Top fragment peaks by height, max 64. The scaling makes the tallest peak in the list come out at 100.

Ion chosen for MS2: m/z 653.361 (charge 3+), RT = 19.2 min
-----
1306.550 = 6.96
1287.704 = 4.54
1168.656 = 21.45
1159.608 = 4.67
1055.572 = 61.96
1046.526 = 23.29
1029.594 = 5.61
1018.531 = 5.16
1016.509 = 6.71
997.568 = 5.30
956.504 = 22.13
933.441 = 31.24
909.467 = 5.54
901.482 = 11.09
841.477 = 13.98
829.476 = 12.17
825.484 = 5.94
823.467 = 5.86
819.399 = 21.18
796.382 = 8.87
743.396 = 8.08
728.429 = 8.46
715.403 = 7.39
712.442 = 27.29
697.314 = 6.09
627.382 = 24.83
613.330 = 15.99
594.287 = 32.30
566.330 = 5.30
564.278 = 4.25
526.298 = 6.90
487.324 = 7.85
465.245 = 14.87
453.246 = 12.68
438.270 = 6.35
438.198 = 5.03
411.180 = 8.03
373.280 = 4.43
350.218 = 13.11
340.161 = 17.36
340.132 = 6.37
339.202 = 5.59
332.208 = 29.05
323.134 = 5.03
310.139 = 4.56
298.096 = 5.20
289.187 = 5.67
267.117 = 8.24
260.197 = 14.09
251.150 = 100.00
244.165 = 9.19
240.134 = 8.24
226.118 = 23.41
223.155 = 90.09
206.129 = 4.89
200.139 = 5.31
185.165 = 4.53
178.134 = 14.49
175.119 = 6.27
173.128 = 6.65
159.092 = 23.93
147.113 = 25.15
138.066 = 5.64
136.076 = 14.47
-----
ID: R[+14.0157]KVC[+57.0215]GGAWSLTTPAAVAAK
Estimated probability: 55%
Lower-ranked matches: RK[+14.0157]VC[+57.0215]GGAWSLTTPAAVAAK [35%]; another sequence or form [10%]
Protein's organism: Plasmodium falciparum
Fragment ions (top candidate): y1 = 147.113, immonium W = 159.092, y2-H2O = 200.139, y3 = 289.187, b8²⁺ = 465.245, y7 = 627.382, a7 = 715.403, y8 = 728.429, b7 = 743.396, y9 = 829.476, b9 = 1016.509, y11 = 1029.594

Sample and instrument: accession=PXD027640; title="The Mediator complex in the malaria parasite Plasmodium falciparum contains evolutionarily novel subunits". Material from Plasmodium falciparum 3D7 was analysed. Recorded for this sample: strain: 3D7; genotype: PfMed31 HA-tagged; treatment: bait: PfMed31-HA. Protease used: trypsin. MS instrument: Q Exactive.